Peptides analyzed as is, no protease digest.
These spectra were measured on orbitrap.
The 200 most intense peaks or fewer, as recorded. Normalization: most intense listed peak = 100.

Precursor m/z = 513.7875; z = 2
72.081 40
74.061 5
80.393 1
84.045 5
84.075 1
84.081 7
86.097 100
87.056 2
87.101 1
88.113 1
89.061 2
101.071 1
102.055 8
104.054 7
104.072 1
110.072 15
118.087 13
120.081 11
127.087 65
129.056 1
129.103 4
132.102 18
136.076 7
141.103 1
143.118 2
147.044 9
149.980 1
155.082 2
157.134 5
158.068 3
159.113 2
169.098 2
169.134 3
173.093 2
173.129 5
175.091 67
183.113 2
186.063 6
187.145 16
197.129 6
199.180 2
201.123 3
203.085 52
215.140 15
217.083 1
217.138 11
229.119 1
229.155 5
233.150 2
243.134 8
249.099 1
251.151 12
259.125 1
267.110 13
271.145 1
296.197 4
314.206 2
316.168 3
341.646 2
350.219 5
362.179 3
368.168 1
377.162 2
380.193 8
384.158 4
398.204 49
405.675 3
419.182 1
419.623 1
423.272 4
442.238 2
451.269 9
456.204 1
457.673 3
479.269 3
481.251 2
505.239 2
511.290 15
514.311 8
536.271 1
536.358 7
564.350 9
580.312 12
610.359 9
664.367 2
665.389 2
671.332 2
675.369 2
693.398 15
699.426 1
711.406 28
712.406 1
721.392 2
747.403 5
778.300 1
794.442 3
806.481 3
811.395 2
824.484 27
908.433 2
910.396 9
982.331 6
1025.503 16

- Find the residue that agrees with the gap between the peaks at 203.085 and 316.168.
  They sit 113.083 apart, and that matches leucine or isoleucine (L/I) (residue mass 113.084).

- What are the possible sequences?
  AMLTVLHEI [0.99]

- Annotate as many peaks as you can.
  72.081 = immonium V | 74.061 = immonium T | 84.045 = immonium E-H2O | 86.097 = immonium L/I | 87.101 = immonium L/I isotope | 102.055 = immonium E | 104.054 = immonium M | 110.072 = immonium H | 132.102 = y1 | 173.129 = internal TV-CO | 175.091 = a2 | 183.113 = internal TV-H2O | 187.145 = internal LT-CO | 197.129 = internal LT-H2O | 201.123 = internal TV | 203.085 = b2 | 215.140 = internal LT | 243.134 = y2-H2O | 249.099 = internal HE-H2O | 251.151 = internal LH | 267.110 = internal HE | 296.197 = internal LTV-H2O | 314.206 = internal LTV | 316.168 = b3 | 350.219 = internal VLH | 380.193 = y3-H2O | 398.204 = y3 | 451.269 = internal TVLH | 511.290 = y4 | 610.359 = y5 | 693.398 = y6-H2O | 711.406 = y6 | 712.406 = y6 isotope | 806.481 = y7-H2O | 824.484 = y7